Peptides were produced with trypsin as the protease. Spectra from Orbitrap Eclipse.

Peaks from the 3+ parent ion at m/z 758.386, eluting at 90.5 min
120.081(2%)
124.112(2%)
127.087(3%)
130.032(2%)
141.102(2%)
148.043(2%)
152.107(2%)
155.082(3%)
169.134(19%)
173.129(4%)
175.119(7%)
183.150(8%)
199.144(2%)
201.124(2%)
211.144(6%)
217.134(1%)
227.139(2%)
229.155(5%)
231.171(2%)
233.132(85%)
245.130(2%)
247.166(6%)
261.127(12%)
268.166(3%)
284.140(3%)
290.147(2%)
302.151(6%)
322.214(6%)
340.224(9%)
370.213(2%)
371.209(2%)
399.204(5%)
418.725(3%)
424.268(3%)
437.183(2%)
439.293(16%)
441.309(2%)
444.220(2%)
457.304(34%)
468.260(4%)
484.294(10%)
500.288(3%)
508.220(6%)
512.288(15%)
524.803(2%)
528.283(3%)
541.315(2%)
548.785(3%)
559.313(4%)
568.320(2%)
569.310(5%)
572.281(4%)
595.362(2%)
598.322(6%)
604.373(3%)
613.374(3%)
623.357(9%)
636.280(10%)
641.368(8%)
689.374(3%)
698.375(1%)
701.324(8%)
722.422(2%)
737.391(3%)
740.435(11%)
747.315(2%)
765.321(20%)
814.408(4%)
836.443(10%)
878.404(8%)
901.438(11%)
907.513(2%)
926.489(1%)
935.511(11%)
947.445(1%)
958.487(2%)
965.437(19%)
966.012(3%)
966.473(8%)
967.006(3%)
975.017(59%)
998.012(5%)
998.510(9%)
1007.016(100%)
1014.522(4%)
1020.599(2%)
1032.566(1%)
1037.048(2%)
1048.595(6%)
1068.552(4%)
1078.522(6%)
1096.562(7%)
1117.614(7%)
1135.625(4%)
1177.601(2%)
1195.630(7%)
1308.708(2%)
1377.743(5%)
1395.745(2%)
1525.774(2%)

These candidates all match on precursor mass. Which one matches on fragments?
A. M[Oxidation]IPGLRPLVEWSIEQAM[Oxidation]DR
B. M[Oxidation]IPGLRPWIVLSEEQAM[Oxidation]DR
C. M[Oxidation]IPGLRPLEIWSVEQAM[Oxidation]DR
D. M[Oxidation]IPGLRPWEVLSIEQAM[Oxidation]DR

Candidate D: M[Oxidation]IPGLRPWEVLSIEQAM[Oxidation]DR. b and y ions with a match: 15 for A, 10 for B, 11 for C and 21 for D.

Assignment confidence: 0.99
Peak labels:
127.087,internal-PG-CO
155.082,internal-PG
173.129,internal-LS-CO
175.119,y1
183.150,internal-IP-CO
201.124,internal-LS
211.144,internal-IP
233.132,a2
261.127,b2
268.166,internal-IPG
284.140,internal-PW
290.147,y2
424.268,internal-PGLR
437.183,y3
444.220,y4-CH4SO
500.288,a5
508.220,y4
528.283,b5
548.785,b9 2+
572.281,y5-CH4SO
598.322,b10 2+
636.280,y5
689.374,b12-H2O 2+
698.375,b12 2+
701.324,y6-CH4SO
747.315,y6-H2O
765.321,y6
814.408,y7-CH4SO
878.404,y7
901.438,y8-CH4SO
926.489,y16-CH4SO 2+
958.487,y16 2+
965.437,y8
975.017,y17-CH4SO 2+
998.012,y17-H2O 2+
998.510,y17-NH3 2+
1007.016,y17 2+
1014.522,y9-CH4SO
1032.566,b9-CH4SO
1078.522,y9
1096.562,b9
1177.601,y10
1195.630,b10
1308.708,b11
1377.743,b12-H2O
1395.745,b12
1525.774,y13-CH4SO